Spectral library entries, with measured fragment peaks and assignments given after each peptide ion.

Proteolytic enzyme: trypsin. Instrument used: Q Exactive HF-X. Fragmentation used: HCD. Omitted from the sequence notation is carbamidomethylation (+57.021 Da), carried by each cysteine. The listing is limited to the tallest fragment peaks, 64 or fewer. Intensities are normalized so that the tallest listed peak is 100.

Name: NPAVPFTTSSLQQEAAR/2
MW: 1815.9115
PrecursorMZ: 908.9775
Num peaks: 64
101.072 1 immonium Q
120.083 7 immonium F
136.076 2
143.119 1 int(AV-28)
147.113 2
159.520 4
159.536 1
159.632 2
169.099 4 int(PA)
171.113 1 int(AV)
175.120 2 y1
184.109 1 a2
195.079 3 b2-17
212.106 55 b2
215.141 2
216.099 2
217.136 1 int(PF-28)
243.137 4
245.131 2 int(PF)
255.149 7 a3
265.133 7 b3-18
266.116 7 b3-17
268.170 4 int(PAV)
283.144 69 b3
283.176 1
300.944 5
309.185 19
317.196 2 y3
337.190 3
346.180 1 int(PFT)
354.217 9 a4
364.202 3 b4-18
365.186 14 b4-17
382.214 34 b4
400.167 2
417.836 1
702.361 2 y6
709.368 2 b7-18
718.371 11 y13^2+
737.329 3
737.828 8
767.903 3 y14^2+
815.437 1
817.412 1
851.945 2 y16^2+
891.452 1
902.479 3 y8
989.508 3 y9
1073.542 1 y10-17
1074.481 3
1075.486 3
1090.563 4 y10
1191.614 4 y11
1243.647 2 b12
1338.679 3 y12
1417.725 2 y13-18
1418.725 2 y13-18 isotope
1435.736 100 y13
1436.440 2
1437.153 1
1474.648 2
1475.640 2
1507.758 5
1534.806 4 y14
Probability correct: 99%